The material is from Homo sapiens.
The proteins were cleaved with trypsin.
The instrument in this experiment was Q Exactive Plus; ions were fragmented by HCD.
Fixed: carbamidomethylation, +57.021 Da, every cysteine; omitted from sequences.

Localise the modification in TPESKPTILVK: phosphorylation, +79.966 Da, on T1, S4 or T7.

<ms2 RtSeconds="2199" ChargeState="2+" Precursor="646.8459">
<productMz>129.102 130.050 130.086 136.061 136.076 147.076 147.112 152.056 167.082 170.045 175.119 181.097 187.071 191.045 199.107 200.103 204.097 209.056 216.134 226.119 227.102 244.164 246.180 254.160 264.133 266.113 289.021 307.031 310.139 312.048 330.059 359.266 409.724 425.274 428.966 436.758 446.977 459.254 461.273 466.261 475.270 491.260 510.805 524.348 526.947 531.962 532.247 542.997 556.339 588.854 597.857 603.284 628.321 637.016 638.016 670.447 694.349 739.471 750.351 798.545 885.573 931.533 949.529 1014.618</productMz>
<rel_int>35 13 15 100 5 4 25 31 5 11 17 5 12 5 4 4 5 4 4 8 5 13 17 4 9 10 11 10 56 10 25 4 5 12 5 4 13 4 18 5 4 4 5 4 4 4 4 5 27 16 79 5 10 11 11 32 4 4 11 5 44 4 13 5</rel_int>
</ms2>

Position of the modification: T1. Written out: T[+79.9663]PESKPTILVK. It is T1, and not S4, that fits y10²⁺ at 556.339, y8 at 885.573 and y9 at 1014.618. Ion evidence (y10²⁺ at 556.339, y6 at 670.447 and y8 at 885.573) fits T1, not T7.

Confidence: 0.99
Explained peaks: 129.10 [y1-H2O]; 130.09 [y1-NH3]; 147.11 [y1]; 181.10 [b2-H3PO4]; 246.18 [y2]; 310.14 [b3-H3PO4]; 359.27 [y3]; 425.27 [internal-PTIL]; 475.27 [b9-H3PO4²⁺]; 556.34 [y10²⁺]; 597.86 [parent-H3PO4²⁺]; 670.45 [y6]; 798.55 [y7]; 885.57 [y8]; 949.53 [b9-H3PO4]; 1014.62 [y9]